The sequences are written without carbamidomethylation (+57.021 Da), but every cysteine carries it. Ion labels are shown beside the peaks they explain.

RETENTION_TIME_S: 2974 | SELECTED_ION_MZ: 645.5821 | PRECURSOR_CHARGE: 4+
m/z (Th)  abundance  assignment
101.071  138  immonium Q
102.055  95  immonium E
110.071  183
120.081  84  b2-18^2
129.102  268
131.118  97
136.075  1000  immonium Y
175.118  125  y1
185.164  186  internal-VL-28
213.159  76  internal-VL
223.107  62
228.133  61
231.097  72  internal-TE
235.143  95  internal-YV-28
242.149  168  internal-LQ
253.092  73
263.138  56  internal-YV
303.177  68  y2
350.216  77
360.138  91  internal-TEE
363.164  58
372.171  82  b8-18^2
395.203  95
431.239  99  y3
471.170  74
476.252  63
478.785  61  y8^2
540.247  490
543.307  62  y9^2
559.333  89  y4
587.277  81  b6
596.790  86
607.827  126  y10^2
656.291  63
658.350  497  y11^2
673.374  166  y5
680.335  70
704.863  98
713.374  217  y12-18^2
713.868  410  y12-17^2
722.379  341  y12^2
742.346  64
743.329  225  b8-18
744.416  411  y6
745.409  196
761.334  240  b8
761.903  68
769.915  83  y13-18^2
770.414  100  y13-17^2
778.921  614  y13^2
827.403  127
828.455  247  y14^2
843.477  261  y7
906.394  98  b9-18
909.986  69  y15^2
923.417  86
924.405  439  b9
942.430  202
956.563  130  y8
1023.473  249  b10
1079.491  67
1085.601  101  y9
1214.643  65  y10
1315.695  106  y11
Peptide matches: {"KQGGSQ[+0.9840]SSYVLQTEELVANKQQR": "low", "KQ[+0.9840]GGSQSSYVLQTEELVANKQQR": "low"}
The peaks do not settle the modification site.
Species: Homo sapiens; Measured neutral mass: 2578.299 Da

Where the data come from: The specimen is from Homo sapiens. The sample: material: ejaculated spermatozoa. Proteins were cut into peptides with trypsin. Fragmentation | HCD.